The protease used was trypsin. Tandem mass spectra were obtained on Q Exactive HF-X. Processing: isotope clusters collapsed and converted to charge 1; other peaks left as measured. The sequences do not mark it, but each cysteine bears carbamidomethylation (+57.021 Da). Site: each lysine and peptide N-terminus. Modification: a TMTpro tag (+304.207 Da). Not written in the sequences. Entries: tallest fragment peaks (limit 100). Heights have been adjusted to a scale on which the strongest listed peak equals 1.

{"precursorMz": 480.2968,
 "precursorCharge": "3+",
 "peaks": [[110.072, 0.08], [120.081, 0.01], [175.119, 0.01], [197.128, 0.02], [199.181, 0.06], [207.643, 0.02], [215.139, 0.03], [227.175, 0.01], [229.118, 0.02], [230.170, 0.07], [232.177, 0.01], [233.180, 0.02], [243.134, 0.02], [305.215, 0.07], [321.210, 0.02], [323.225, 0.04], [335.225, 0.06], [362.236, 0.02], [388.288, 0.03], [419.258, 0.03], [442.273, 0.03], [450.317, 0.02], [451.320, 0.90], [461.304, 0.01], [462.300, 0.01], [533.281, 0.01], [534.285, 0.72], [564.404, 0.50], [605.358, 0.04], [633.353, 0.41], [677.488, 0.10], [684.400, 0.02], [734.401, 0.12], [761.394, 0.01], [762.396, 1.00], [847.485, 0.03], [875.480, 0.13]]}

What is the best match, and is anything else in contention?
GGDVELLK (confidence 0.99)

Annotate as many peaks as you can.
  451.320 y1
  564.404 y2
  677.488 y3
  362.236 b1
  419.258 b2
  534.285 b3
  633.353 b4
  762.396 b5
  875.480 b6
  605.358 a4
  734.401 a5
  847.485 a6
  199.181 int(LL-CO)
  215.139 int(EL-CO)
  227.175 int(LL)
  229.118 int(VE)
  243.134 int(EL)
  305.215 intact tag

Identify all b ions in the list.
b1, b2, b3, b4, b5 and b6.

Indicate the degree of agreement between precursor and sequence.
The m/z should be 480.2969 in theory, so the error is -0.2 ppm.

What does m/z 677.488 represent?
The peak at m/z 677.488 is y3: the last 3 residues (LLK), charge 1+.

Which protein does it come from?
Trifunctional enzyme subunit alpha, mitochondrial (HADHA, A0A9F2NGY9), residues 619 to 626.